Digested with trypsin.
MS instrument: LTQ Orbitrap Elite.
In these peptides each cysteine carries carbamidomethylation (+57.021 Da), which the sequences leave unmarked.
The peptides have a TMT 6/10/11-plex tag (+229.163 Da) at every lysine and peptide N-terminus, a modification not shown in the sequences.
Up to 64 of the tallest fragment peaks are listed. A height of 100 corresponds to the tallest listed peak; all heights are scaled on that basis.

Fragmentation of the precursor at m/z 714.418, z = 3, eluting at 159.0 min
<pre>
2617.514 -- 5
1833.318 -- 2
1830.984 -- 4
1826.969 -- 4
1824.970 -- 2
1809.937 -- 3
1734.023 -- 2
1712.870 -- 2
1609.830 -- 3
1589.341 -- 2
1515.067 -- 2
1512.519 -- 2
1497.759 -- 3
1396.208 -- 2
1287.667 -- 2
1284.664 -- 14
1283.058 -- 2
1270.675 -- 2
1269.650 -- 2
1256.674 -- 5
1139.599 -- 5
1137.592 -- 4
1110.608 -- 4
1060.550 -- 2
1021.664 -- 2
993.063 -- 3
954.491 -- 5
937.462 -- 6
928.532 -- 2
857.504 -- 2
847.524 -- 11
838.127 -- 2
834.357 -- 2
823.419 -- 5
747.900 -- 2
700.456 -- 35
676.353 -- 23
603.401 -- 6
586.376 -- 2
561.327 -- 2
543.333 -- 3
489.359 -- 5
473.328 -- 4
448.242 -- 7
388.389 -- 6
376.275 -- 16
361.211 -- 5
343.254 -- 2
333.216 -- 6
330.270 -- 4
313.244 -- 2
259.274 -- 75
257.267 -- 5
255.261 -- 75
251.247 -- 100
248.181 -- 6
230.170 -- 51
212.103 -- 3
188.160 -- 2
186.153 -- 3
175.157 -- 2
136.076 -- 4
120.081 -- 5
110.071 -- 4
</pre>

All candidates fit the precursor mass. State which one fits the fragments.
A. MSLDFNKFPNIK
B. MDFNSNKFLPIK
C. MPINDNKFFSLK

A
A count of matched b and y ions gives 11 for A, 3 for B and 3 for C.

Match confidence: 0.99
Labelled peaks: F immonium 120.08, whole tag 230.17, a1 333.22, b1 361.21, y1 376.28, b2 448.24, y2 489.36, b3 561.33, y3-NH3 586.38, y3 603.40, b4 676.35, y4 700.46, b5 823.42, y5 847.52, b6 937.46